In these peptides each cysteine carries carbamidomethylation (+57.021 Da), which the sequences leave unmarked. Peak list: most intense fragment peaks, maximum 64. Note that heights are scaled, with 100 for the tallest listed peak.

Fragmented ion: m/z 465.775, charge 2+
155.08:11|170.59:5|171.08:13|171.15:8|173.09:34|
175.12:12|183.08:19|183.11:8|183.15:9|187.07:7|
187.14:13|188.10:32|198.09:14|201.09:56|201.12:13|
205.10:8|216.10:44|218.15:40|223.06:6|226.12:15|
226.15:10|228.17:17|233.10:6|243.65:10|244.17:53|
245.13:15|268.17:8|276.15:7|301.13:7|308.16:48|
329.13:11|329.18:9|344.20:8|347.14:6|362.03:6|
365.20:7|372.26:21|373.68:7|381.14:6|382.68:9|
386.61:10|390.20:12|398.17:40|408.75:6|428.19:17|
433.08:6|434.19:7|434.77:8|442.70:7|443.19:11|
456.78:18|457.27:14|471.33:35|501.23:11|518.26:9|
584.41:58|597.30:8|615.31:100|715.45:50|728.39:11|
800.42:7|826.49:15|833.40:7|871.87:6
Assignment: NTMIVKPK, high
Mods: none; Matched intensity: 34%; Bonds covered: 6 of 7; Neutral mass: 929.535 Da; Termini: one end was not made by the enzyme; Order taken from the database: P7-K8
Labelled peaks: 188.10 a2 | 198.09 b2-18 | 216.10 b2 | 226.15 y2-18 | 244.17 y2 | 329.13 b3-18 | 344.20 MIV internal | 347.14 b3 | 372.26 y3 | 408.75 y7^2 | 443.19 b4-17 | 456.78 precursor-18^2 | 471.33 y4 | 584.41 y5 | 715.45 y6

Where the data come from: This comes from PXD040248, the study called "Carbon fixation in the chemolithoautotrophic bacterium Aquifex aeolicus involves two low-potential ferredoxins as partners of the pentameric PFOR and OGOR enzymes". Species sampled: Aquifex aeolicus. Recorded for this sample: strain: VF5; material: cells; medium: SME mineral medium with thiosulfate under H2/CO2; time: late exponential phase; extract: total protein extract (5% SDS), S-Trap digestion. Digestion of the proteins employed trypsin. These are HCD spectra acquired on Q Exactive.